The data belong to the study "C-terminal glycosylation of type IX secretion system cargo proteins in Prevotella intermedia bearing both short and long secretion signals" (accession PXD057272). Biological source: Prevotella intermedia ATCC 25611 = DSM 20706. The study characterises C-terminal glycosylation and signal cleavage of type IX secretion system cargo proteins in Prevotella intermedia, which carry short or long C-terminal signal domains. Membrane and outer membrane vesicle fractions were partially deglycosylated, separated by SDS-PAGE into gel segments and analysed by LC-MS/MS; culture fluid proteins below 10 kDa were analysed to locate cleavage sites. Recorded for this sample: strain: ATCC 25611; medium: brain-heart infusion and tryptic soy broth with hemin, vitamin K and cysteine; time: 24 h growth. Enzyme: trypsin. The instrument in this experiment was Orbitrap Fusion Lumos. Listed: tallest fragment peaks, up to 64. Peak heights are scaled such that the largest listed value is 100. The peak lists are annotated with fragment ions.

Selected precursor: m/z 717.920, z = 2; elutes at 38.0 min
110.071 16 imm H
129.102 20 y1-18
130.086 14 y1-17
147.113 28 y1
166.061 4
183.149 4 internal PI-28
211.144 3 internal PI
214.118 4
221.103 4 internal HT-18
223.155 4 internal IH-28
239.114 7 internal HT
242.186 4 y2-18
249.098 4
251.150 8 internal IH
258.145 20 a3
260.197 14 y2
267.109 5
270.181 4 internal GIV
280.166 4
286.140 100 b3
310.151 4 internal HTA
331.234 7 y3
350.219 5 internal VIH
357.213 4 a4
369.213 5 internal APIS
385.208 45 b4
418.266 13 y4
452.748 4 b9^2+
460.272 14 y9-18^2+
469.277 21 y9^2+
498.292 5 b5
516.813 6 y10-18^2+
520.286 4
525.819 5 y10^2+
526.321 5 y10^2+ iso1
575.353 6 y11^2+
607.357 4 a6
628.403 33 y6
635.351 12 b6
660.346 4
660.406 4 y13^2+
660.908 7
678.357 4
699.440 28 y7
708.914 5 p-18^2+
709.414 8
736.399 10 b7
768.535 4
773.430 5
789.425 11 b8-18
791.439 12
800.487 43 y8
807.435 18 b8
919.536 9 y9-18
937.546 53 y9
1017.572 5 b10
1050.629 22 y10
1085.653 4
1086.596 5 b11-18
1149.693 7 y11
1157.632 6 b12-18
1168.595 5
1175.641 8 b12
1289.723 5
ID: DGIVIHTAPISALK
Match confidence: 0.99
Modified residues: none; Molecular formula: C65H111N17O19; Bonds covered: 12 of 13; Protein: Translation initiation factor IF-2 (infB, A0A2D3LIT6); Organism: Prevotella intermedia; Observed mass: 1433.825 Da